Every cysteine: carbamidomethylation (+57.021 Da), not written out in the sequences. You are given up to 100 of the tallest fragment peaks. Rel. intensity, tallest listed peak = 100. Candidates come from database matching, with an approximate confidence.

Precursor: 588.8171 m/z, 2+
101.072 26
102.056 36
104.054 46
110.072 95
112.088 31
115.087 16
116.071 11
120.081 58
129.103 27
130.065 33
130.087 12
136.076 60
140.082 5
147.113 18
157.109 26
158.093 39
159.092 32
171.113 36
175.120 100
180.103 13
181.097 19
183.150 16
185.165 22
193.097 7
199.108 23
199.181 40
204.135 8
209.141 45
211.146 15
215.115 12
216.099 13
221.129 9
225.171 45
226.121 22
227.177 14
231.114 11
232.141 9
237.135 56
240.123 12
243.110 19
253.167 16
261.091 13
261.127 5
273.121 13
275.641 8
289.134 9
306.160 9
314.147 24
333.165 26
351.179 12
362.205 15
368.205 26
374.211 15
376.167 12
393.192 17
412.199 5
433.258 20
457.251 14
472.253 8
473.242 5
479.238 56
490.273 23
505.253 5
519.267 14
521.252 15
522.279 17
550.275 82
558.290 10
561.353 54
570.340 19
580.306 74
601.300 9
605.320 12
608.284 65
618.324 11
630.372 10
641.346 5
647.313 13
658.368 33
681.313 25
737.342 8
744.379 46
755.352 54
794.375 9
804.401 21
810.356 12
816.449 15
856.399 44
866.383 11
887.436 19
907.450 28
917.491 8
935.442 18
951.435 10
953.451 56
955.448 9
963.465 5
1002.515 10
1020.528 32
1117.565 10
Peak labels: {"y1 +R": 175.120, "y2 +G": 232.141, "y4 +WT": 519.267, "y6 +PQ": 744.379, "y7 +Y": 907.450, "y8 +L": 1020.528, "b3 +RLY": 433.258, "b5 +PQ": 658.368, "b8 +WTG": 1002.515, "y1-H2O": 157.109, "y1-NH3": 158.093, "y2-NH3": 215.115, "b2-NH3": 253.167, "b5-NH3": 641.346, "a5": 630.372, "p-NH3(2+)": 580.306, "int. LYP": 374.211, "int. PQW": 412.199, "Imm-Q": 101.072, "Imm-R-NH3": 112.088, "Imm-Y": 136.076, "Imm-W": 159.092}
Proposed sequence: RLYPQWTGR (0.99)
Molecular formula: C54H81N17O13 | Precursor error: -0.3 ppm | Intensity explained: 27% | Bonds covered: 6 of 8 | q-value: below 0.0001 | Neutral mass: 1175.620 Da | Residues the ladder does not order: P4-Q5, W6-T7

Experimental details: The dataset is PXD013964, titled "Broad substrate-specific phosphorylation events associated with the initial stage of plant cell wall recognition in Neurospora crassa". Organism: Neurospora crassa. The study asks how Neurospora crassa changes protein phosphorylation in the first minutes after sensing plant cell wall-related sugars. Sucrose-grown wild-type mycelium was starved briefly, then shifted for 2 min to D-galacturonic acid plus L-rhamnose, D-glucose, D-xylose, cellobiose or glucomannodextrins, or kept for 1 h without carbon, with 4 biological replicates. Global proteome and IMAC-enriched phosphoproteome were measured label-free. Conditions of this sample: strain: FGSC 2489; genotype: wild type; medium: Vogel's salts, pre-grown on 2% sucrose; treatment: cellobiose; dose: 0.5%; time: 2 minute. Cleaved with trypsin. The instrument used was Q Exactive.